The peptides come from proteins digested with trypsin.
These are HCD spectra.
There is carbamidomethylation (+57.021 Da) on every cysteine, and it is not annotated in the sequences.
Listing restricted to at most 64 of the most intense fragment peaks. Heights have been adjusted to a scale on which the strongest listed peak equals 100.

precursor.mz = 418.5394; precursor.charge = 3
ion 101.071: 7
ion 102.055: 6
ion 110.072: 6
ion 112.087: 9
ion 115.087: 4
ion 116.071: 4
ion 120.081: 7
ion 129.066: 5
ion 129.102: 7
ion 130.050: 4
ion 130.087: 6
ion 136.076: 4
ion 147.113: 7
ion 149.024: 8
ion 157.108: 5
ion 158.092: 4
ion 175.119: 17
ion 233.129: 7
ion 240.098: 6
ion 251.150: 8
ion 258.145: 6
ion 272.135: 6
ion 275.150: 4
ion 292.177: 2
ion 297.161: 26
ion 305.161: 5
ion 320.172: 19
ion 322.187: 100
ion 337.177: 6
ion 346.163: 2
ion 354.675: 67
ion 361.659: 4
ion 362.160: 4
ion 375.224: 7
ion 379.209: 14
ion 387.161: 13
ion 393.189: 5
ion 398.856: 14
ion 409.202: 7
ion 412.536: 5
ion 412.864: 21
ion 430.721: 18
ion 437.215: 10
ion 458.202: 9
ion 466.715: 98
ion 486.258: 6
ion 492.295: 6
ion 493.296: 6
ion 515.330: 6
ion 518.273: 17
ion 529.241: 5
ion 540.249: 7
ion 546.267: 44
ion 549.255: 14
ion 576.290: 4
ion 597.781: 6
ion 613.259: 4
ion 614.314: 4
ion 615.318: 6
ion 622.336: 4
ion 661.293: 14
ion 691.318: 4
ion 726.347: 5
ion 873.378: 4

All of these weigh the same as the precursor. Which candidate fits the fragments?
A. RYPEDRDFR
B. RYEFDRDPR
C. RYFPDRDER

A, which is RYPEDRDFR.

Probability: 99%
Explained peaks: 322.187: y2; 466.715: b7(2+); 354.675: y5(2+); 546.267: b4; 297.161: y4(2+); 412.864: precursor-NH3(3+); 320.172: b2; 175.119: y1; 518.273: a4; 549.255: y8(2+); 661.293: b5; 387.161: internal DRD; 437.215: y3; 112.087: immonium R-NH3; 458.202: b7-NH3(2+); 409.202: b6(2+); 540.249: b8(2+); 120.081: immonium F; 102.055: immonium E; 272.135: internal DR; 305.161: y2-NH3; 412.536: precursor-H2O(3+); 529.241: b4-NH3; 157.108: y1-H2O; 576.290: y4-NH3; 136.076: immonium Y; 691.318: y5-NH3; 613.259: internal PEDRD; 158.092: y1-NH3; 292.177: a2; 346.163: y5-NH3(2+)